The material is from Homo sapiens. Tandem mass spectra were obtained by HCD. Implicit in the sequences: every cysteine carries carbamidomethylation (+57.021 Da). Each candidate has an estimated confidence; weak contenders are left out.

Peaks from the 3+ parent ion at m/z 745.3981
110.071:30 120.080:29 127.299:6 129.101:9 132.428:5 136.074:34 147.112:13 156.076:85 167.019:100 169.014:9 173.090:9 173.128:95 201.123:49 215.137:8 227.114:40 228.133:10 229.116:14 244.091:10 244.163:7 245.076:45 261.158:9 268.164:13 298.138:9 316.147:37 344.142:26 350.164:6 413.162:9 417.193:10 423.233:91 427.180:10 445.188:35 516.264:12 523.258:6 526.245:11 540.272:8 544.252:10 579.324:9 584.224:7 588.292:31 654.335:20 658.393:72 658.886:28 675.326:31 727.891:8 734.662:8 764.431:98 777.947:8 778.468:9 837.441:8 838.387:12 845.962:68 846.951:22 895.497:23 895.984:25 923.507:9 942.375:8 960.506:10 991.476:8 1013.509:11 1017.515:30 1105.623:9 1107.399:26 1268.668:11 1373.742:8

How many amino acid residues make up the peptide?
Length: 21 residues.

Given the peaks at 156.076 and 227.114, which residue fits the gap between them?
Spacing 71.038 -> alanine (A), residue mass 71.037.

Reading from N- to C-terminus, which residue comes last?
Histidine (H).

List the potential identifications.
1) SLDEVYPDPVRVVSVGVPVAH | 99%

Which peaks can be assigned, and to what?
- 110.07: imm H
- 136.07: imm Y
- 156.08: y1+
- 173.13: a2+
- 201.12: b2+
- 227.11: y2+
- 229.12: internal LD
- 245.08: internal DE
- 268.16: internal PVA
- 298.14: b3-H2O+
- 316.15: b3+
- 344.14: internal DEV
- 417.19: a4+
- 423.23: y4+
- 427.18: b4-H2O+
- 445.19: b4+
- 516.26: a5+
- 526.25: b5-H2O+
- 544.25: b5+
- 579.32: y6+
- 658.39: y13++
- 764.43: y15++
- 837.44: y16-NH3++
- 845.96: y16++
- 895.50: y17++